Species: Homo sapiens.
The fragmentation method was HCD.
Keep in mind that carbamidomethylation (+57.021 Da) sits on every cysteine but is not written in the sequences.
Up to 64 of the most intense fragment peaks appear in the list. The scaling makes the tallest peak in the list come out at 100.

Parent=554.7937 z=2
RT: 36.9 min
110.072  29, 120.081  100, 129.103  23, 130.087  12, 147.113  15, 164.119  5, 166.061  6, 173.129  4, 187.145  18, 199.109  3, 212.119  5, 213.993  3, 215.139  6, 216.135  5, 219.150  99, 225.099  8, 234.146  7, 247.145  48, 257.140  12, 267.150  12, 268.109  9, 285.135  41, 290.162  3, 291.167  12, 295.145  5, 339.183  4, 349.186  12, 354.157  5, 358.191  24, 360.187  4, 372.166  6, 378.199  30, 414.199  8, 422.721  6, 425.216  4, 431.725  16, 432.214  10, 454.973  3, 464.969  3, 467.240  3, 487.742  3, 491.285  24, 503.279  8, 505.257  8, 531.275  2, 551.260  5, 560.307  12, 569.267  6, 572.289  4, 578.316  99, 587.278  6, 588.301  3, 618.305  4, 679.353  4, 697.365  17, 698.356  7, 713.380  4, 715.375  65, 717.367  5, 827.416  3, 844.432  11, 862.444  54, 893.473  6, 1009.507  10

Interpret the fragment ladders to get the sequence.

The precursor, m/z 554.7937 with charge state 2+, has neutral mass 1107.573 Da.

With water plus a proton (19.018) as the starting point, the y ladder from the C-terminus reads:
y1 147.113: +128.095 = K
y2 234.146: +87.033 = S
y3 291.167: +57.021 = G
y4 378.199: +87.032 = S
y5 491.285: +113.086 = L/I
y6 578.316: +87.031 = S
y7 715.375: +137.059 = H
y8 862.444: +147.069 = F
y9 1009.507: +147.063 = F
Going from the last y ion to the whole peptide (MH+): 99.07 = V

Series: b; read from: N-terminus; start: a proton (1.007):
b2 247.145: +246.138 = possibly F + V (order not shown)
b4 531.275: +284.130 = possibly F + H (order not shown)
b5 618.305: +87.030 = S

The matching peptide is VFFHSLSGSK; 1107.571 Da is its calculated mass. Caveat: nothing in these steps tells L from I.

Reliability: 0.99
Interpreted peaks: 120.081 is imm F | 219.150 is a2 | 578.316 is y6 | 715.375 is y7 | 862.444 is y8 | 247.145 is b2 | 285.135 is internal FH | 378.199 is y4 | 110.072 is imm H | 491.285 is y5 | 358.191 is y7^2+ | 129.103 is y1-H2O | 697.365 is y7-H2O | 431.725 is y8^2+ | 147.113 is y1 | 560.307 is y6-H2O | 349.186 is y7-H2O^2+ | 267.150 is internal FF-CO | 130.087 is y1-NH3 | 257.140 is internal FH-CO | 291.167 is y3 | 844.432 is y8-H2O | 1009.507 is y9 | 505.257 is y9^2+ | 225.099 is internal HS | 503.279 is a4 | 234.146 is y2 | 372.166 is internal FHS | 422.721 is y8-H2O^2+ | 354.157 is internal FHS-H2O | 216.135 is y2-H2O | 295.145 is internal FF | 360.187 is y4-H2O | 618.305 is b5 | 425.216 is internal HSLS | 713.380 is b6-H2O | 531.275 is b4